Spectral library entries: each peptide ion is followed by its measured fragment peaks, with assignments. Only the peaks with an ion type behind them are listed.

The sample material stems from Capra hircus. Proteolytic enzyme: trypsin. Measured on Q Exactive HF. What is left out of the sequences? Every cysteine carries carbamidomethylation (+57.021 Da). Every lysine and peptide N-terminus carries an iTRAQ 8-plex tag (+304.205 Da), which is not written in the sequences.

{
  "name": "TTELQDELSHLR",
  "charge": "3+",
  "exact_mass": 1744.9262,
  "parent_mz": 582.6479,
  "mass_to_charge": [101.07,102.05,110.07,158.09,175.12,213.13,223.16,225.10,227.07,231.10,244.09,245.08,251.15,256.65,271.18,288.21,305.21,338.18,406.26,408.23,425.26,489.29,495.27,507.30,512.29,608.35,618.33,625.38,636.35,736.41,749.44,754.42,852.42,869.45,979.50,980.49,992.52,997.50],
  "RelativeIntensity": [35,57,48,8,44,6,6,20,8,6,8,7,8,11,6,18,13,15,24,11,17,34,9,28,46,25,21,36,100,7,15,35,9,52,7,26,8,20],
  "annotation": ["Imm-Q","Imm-E","Imm-H","y1-NH3+","y1+","y3++","HL-CO internal","SH internal","DE-H2O internal","TE internal","QD internal","DE internal","HL internal","y4++","y2-NH3+","y2+","cleaved tag","LSH internal","b1+","y3-NH3+","y3+","b2-H2O+","y4-NH3+","b2+","y4+","a3+","b3-H2O+","y5+","b3+","y6-H2O+","b4+","y6+","y7-NH3+","y7+","y8-H2O+","y8-NH3+","b6+","y8+"]
}
Confidence: very high

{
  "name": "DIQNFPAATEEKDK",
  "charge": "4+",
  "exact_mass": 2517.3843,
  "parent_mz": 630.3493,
  "mass_to_charge": [101.07,169.10,240.13,305.21,420.24,451.31,499.82,505.32,533.32,564.35,566.34,633.38,661.38,679.39,714.91,750.42,775.42,798.95,894.50,922.49],
  "RelativeIntensity": [17,17,7,9,100,21,6,6,38,4,13,4,37,7,8,8,48,15,4,7],
  "annotation": ["Imm-Q","PA internal","PAA internal","cleaved tag","b1+","y1+","y3++","a2+","b2+","y4++","y2+","a3+","b3+","y6++","y7++","y8++","b4+","y9++","a5+","b5+"]
}
Confidence: very high

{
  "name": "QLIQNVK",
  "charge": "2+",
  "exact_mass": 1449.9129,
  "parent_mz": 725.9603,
  "mass_to_charge": [101.07,305.21,405.27,433.27,451.31,518.36,546.35,550.38,631.44,659.43,664.43,775.45,787.49,792.48,901.53,905.56,1018.64],
  "RelativeIntensity": [7,29,13,100,50,15,63,18,6,30,10,5,20,8,26,7,7],
  "annotation": ["Imm-Q","cleaved tag","a1+","b1+","y1+","a2+","b2+","y2+","a3+","b3+","y3+","y4-NH3+","b4+","y4+","b5+","y5+","y6+"]
}
Confidence: very high

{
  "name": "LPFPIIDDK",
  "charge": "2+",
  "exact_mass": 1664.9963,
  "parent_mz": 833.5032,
  "mass_to_charge": [305.21,390.30,418.29,451.32,566.34,681.37,1004.59,1248.71],
  "RelativeIntensity": [29,25,100,37,26,16,16,16],
  "annotation": ["cleaved tag","a1+","b1+","y1+","y2+","y3+","y6+","y8+"]
}
Confidence: very high

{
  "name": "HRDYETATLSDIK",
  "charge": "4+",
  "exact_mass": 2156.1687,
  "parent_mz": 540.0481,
  "mass_to_charge": [110.07,136.08,173.09,201.12,203.07,335.84,348.69,357.20,369.52,438.73,451.31,494.75,503.25,544.77,553.78,564.40,580.29,589.30,630.82,639.82,679.43,696.37,713.40,730.87,766.46,1005.50,1088.55,1177.60,1260.62],
  "RelativeIntensity": [21,6,4,12,6,4,4,20,4,6,100,5,42,33,41,14,13,42,56,14,6,4,6,3,7,7,4,5,4],
  "annotation": ["Imm-H","Imm-Y","TA internal","LS internal","SD internal","b5+++","b3-NH3++","b3++","b6+++","b4++","y1+","b5-NH3++","b5++","b6-H2O++","b6++","y2+","b7-H2O++","b7++","b8-H2O++","b8++","y3+","b9++","b3+","b10-H2O++","y4+","b5+","b6-H2O+","b7+","b8-H2O+"]
}
Confidence: very high